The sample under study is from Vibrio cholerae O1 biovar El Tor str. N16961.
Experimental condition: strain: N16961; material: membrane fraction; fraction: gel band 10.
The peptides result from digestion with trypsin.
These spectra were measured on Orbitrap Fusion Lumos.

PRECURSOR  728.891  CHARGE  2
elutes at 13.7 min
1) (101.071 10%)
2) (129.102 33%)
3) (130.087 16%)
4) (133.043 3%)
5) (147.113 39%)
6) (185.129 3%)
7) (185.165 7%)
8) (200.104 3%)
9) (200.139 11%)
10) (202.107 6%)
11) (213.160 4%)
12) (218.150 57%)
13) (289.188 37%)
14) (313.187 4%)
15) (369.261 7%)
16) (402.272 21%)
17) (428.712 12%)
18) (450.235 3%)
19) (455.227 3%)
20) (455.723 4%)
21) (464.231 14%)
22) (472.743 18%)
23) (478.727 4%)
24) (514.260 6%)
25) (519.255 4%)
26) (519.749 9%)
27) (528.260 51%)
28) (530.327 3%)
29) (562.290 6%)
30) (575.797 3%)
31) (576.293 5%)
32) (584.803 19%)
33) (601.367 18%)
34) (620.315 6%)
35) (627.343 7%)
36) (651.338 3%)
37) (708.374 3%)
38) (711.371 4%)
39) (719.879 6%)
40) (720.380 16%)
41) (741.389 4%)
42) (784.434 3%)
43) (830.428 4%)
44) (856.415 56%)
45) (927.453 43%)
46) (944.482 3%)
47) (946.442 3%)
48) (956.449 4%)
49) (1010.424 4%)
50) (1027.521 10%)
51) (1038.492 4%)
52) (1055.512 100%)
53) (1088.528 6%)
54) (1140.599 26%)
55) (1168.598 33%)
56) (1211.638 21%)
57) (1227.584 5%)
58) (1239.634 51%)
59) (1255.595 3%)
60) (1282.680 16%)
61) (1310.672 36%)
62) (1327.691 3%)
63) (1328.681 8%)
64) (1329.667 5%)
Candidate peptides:
1. VLREENDAQLAAK	firm, 99%
Modified residues: none; Formula: C61H105N19O22; Explained intensity: 89%; Bonds covered: 10 of 12; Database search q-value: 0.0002; Protein match: Long-chain-fatty-acid--CoA ligase (VC_1985, Q9KQL3); Position in protein: 549-561; Species: Vibrio cholerae
Interpreted peaks: 147.113 -> y1, 218.150 -> y2, 289.188 -> y3, 402.272 -> y4, 530.327 -> y5, 601.367 -> y6, 1088.528 -> y10, 213.160 -> b2, 369.261 -> b3, 627.343 -> b5, 741.389 -> b6, 856.415 -> b7, 428.712 -> b7^2, 927.453 -> b8, 464.231 -> b8^2, 1055.512 -> b9, 528.260 -> b9^2, 1168.598 -> b10, 584.803 -> b10^2, 1239.634 -> b11, 620.315 -> b11^2, 1310.672 -> b12, 129.102 -> y1-H2O, 130.087 -> y1-NH3, 200.139 -> y2-H2O, 455.227 -> b8-H2O^2, 1038.492 -> b9-NH3, 519.255 -> b9-H2O^2, 519.749 -> b9-NH3^2, 575.797 -> b10-H2O^2, 576.293 -> b10-NH3^2, 185.165 -> a2, 1027.521 -> a9, 1140.599 -> a10, 1211.638 -> a11, 1282.680 -> a12, 719.879 -> precursor-H2O^2, 720.380 -> precursor-NH3^2, 185.129 -> internal LA, 200.104 -> internal AQ, 313.187 -> internal AQL, 101.071 -> imm Q